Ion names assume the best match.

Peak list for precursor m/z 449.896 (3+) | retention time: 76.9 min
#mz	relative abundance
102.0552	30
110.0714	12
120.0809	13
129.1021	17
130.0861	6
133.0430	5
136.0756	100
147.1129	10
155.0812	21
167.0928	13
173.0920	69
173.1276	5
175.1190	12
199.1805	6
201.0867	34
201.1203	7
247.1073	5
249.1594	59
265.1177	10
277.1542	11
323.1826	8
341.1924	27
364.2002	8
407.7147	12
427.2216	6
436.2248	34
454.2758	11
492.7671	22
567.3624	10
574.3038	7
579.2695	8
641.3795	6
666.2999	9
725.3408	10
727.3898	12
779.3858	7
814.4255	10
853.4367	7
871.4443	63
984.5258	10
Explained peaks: 147.1129 is y1, 341.1924 is y2, 454.2758 is y3, 567.3624 is y4, 727.3898 is y5, 364.2002 is y5++, 814.4255 is y6, 407.7147 is y6++, 871.4443 is y7, 436.2248 is y7++, 984.5258 is y8, 492.7671 is y8++, 574.3038 is y9++, 201.0867 is b2, 129.1021 is y1-H2O, 130.0861 is y1-NH3, 323.1826 is y2-H2O, 853.4367 is y7-H2O, 427.2216 is y7-H2O++, 173.0920 is a2, 249.1594 is int YL-CO, 277.1542 is int YL, 102.0552 is imm. E, 110.0714 is imm. H, 133.0430 is imm. C(cam), 136.0756 is imm. Y
Potential peptides:
1. AEYLGSC[Carbamidomethyl]LLH[Carbamidomethyl]K (0.90)
PTMs: carbamidomethylation on C7 and carbamidomethylation on H10; Chemical formula: C59H94N16O18S; Share of listed intensity explained: 82%; Protein: Long-chain-fatty-acid--CoA ligase 5 (Acsl5, Q8JZR0); Protein positions: 115-125; Precursor neutral mass: 1346.666 Da; Order taken from the database: A1-E2

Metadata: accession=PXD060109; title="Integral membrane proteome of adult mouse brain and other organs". The sample was obtained from Mus musculus. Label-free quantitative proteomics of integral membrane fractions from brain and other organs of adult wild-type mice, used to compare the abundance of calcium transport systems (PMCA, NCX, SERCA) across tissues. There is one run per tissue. Experimental condition: genotype: wild type; material: intestine; extract: integral membrane fraction (carbonate-extracted); time: adult. Digestion was done with trypsin.